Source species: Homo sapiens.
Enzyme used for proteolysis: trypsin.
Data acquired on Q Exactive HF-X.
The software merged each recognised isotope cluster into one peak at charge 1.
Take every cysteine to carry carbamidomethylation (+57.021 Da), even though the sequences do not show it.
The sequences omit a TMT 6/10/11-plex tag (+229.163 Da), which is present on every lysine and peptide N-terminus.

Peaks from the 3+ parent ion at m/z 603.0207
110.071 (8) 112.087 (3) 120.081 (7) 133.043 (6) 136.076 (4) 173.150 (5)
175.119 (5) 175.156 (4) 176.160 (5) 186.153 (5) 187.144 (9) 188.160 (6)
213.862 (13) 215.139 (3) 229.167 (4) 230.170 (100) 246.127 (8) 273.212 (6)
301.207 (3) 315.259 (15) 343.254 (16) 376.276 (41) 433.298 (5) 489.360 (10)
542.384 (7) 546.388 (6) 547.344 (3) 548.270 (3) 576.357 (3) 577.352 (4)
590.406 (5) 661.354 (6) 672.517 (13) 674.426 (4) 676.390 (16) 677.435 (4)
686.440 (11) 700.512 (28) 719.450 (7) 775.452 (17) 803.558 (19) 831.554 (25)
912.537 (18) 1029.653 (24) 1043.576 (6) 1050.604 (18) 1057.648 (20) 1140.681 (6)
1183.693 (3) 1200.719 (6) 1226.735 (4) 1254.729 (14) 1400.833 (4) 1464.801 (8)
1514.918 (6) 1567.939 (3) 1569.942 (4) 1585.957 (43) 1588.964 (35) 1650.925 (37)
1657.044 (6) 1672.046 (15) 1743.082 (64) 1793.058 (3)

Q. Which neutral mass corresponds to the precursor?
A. By the relation M = (m/z − 1.00728) × 3, M is 1806.040 Da.

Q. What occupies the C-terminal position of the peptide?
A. K, lysine.

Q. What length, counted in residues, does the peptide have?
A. A total of 12 residues.

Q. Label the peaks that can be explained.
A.
y1 376.28
y3 577.35
y11 1464.80
b1 343.25
b3 547.34
b4 676.39
b5 775.45
a1 315.26
imm(R-NH3) 112.09
imm(F) 120.08
whole tag 230.17

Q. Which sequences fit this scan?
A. LFGEVTRPTNSK
Estimated confidence: confident
Close rivals: none